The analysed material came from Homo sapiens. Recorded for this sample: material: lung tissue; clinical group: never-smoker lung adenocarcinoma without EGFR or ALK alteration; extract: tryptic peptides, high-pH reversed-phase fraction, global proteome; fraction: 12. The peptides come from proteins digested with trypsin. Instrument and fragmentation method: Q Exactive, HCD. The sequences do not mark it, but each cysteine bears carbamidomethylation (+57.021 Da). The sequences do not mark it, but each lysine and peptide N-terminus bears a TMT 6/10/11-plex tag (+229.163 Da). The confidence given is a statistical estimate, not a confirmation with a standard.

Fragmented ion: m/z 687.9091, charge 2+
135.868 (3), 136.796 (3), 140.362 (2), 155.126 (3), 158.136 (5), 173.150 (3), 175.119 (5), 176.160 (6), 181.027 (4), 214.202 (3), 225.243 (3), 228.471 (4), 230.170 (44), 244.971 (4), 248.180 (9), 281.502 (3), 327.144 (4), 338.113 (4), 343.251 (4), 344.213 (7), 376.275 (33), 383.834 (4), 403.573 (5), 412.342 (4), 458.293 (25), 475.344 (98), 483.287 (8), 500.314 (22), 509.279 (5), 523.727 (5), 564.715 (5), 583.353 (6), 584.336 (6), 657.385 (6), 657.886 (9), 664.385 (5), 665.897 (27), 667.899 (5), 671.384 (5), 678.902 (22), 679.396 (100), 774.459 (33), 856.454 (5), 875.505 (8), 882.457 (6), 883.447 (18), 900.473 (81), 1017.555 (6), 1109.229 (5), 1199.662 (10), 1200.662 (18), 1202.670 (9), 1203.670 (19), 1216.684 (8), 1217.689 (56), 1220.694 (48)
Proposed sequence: NRTPSDVK
Confidence in the match: 0.95
Precursor error: +0.3 ppm
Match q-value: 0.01
Measured neutral mass: 1373.804 Da
Order not fixed by the main ion series: P4-D6
Matched peaks:
679.396: parent-NH3 2+
475.344: y2
900.473: b6
230.170: intact tag
774.459: y5
376.275: y1
678.902: parent-H2O 2+
500.314: b2
883.447: b6-NH3
483.287: b2-NH3
875.505: y6
344.213: b1
882.457: b6-H2O
584.336: b3-NH3
583.353: b3-H2O